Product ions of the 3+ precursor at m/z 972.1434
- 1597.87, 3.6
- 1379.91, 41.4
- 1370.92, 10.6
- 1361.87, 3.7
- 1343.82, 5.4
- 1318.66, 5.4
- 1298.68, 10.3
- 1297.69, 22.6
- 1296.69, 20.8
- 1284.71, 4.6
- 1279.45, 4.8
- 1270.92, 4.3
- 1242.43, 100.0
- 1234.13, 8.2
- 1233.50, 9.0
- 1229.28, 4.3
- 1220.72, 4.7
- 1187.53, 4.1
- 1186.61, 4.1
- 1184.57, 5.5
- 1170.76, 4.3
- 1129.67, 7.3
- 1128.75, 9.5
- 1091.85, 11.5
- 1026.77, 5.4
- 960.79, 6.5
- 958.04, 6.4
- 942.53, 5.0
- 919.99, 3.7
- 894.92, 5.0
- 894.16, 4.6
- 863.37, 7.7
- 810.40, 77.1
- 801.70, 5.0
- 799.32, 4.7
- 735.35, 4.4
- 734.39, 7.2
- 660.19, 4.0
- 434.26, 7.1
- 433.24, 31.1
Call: [+229.1629]-TQTVC[+57.0215]NFTDGALVQHQEWDGK[+229.1629] with a sodium ion in place of a proton (+21.982 Da); the site is not settled - 40%
Fragment ions:
433.24: y2
434.26: y2 iso1
734.39: y4
735.35: y4 iso1
863.37: y5
894.16: b14++
1026.77: b16++
1128.75: y17++ or y7
1233.50: b19-NH3++
1318.66: b9

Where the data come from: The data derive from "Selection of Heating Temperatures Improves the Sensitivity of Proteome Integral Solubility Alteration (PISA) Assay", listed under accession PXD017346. Taxon: Homo sapiens. Conditions of this sample: material: cell line lysate. The protease used was trypsin. For these measurements the instrument was Orbitrap Fusion and fragmentation was done by CID. Fragment masses are of low resolution, good to about 0.5 m/z.